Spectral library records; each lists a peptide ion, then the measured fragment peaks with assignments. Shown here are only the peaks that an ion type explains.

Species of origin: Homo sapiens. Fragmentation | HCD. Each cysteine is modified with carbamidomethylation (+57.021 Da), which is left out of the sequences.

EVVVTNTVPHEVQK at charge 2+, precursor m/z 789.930
(147.1129 5) y_1
(171.1494 3) internal-VV-CO
(199.1445 5) internal-VV
(201.1236 21) a_2
(229.1181 45) b_2
(310.1758 7) b_3-H2O
(328.1872 46) b_3
(364.1645 5) internal-PHE
(427.2565 7) b_4
(463.2312 9) internal-VPHE
(510.2979 5) b_5-H2O
(640.3376 5) y_5
(675.8726 8) y_12++
(725.3898 9) b_7-H2O
(737.3940 100) y_6
(836.4633 10) y_7
(1051.5537 23) y_9
(1152.5997 47) y_10
(1251.6783 17) y_11
Est. probability: 0.99

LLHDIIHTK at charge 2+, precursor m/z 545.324
(110.0714 34) immonium H
(129.1023 17) y_1-H2O
(130.0863 7) y_1-NH3
(147.1124 11) y_1
(199.1803 23) a_2
(227.1746 5) b_2
(230.1489 4) y_2-H2O
(239.1132 7) internal-HT
(248.1600 19) y_2
(251.1492 9) internal-LH
(253.0925 11) internal-HD
(364.2334 16) b_3
(366.1775 7) internal-LHD
(367.2107 7) y_3-H2O
(385.2188 12) y_3
(421.7456 4) b_7++
(423.2347 35) y_7-H2O++
(432.2395 100) y_7++
(479.2613 29) b_4
(479.7768 5) y_8-H2O++
(488.7815 20) y_8++
(498.3045 7) y_4
(536.3206 12) p-H2O++
(592.3437 9) b_5
(611.3890 12) y_5
(705.4222 9) b_6
(726.4131 35) y_6
(845.4579 6) y_7-H2O
(863.4706 30) y_7
Est. probability: 0.99

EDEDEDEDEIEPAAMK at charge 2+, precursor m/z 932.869
(102.0558 17) a_1
(147.1132 7) y_1
(217.0827 8) a_2
(227.0668 11) b_2-H2O
(245.0770 53) b_2
(278.1546 21) y_2
(349.1919 11) y_3
(356.1088 22) b_3-H2O
(360.1049 10) internal-DED
(374.1177 9) b_3
(471.1379 28) b_4-H2O
(489.1436 23) b_4
(517.2816 100) y_5
(628.3116 8) y_6-H2O
(646.3212 27) y_6
(733.2076 12) b_6
(759.4054 28) y_7
(888.4529 6) y_8
(1003.4761 52) y_9
(1132.5239 19) y_10
(1247.5454 24) y_11
Est. probability: 0.99

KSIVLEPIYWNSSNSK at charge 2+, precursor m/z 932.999
(129.1030 23) y_1-H2O
(173.1293 11) internal-SI-CO
(183.1501 13) internal-PI-CO
(185.1659 9) internal-IV-CO
(198.1251 11) b_2-H2O
(201.1245 12) internal-SI
(211.1460 7) internal-PI
(213.1606 11) internal-IV
(216.1354 12) b_2
(234.1456 8) y_2
(300.1927 15) internal-SIV
(311.2090 12) b_3-H2O
(329.2199 12) b_3
(400.2945 12) a_4
(410.2777 12) b_4-H2O
(428.2895 18) b_4
(435.2224 9) y_4
(513.3788 10) a_5
(522.2521 16) y_5
(523.3641 6) b_5-H2O
(541.3751 14) b_5
(619.2716 7) y_6-NH3
(636.2972 28) y_6
(652.4062 15) b_6-H2O
(670.4170 27) b_6
(822.3801 22) y_7
(985.4425 27) y_8
(1177.5729 8) y_10-H2O
(1178.5609 16) y_10-NH3
(1195.5815 100) y_10
(1306.6179 12) y_11-H2O
(1324.6246 26) y_11
(1437.7108 23) y_12
(1536.7843 11) y_13
Est. probability: 0.99